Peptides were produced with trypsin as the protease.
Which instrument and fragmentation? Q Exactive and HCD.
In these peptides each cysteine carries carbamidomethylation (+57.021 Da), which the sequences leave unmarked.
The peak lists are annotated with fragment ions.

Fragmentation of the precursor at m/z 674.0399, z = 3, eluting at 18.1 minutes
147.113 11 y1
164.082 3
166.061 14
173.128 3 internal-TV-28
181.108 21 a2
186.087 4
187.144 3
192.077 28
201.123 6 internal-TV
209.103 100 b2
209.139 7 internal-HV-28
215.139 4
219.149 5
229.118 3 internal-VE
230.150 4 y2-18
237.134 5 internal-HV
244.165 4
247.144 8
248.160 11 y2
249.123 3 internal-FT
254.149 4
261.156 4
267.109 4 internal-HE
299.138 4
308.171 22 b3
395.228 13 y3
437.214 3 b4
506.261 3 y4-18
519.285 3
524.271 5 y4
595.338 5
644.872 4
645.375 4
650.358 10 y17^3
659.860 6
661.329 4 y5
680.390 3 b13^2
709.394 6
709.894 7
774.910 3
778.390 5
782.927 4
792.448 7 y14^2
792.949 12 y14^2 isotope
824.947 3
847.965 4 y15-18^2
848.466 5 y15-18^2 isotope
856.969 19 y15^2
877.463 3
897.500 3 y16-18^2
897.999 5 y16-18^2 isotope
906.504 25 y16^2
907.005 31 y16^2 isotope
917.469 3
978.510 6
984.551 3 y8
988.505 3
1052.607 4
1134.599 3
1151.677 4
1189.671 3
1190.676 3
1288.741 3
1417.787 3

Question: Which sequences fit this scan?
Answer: AHVEGSTVVRPLLHEFTK
Reliability: high